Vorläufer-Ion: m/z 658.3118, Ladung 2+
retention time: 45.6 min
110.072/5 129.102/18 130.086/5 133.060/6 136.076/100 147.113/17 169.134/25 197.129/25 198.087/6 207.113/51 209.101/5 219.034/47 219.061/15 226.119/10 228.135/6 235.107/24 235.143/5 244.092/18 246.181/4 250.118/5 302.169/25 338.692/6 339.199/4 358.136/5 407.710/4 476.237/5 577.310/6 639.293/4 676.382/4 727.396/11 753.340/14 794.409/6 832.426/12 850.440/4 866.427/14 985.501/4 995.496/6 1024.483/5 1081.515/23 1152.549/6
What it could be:
#1 YAGSALNYDDVK: confident
Modified residues: none
Monoisotopic mass: 1314.6092 Da
Precursor mass error: -0.1 ppm
Matched intensity: 52%
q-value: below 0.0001
Protein match: Vacuolar protein sorting-associated protein VTA1 homolog (Vta1, Q9W0B3)
Position in protein: 287-298
Stretches of unproven order: S4-A5
Fragment ions:
  129.102 y1-H2O
  130.086 y1-NH3
  136.076 imm(Y)
  147.113 y1
  207.113 a2
  228.135 int. LN
  235.107 b2
  246.181 y2
  476.237 y4
  639.293 y5
  753.340 y6
  866.427 y7
  1024.483 y9
  1081.515 y10
  1152.549 y11

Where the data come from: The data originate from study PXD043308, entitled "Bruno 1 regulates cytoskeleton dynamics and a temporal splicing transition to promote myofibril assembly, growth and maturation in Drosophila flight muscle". The sample was obtained from Drosophila melanogaster. Proteins were proteolysed with trypsin. Mass spectrometer Q Exactive HF, fragmentation HCD.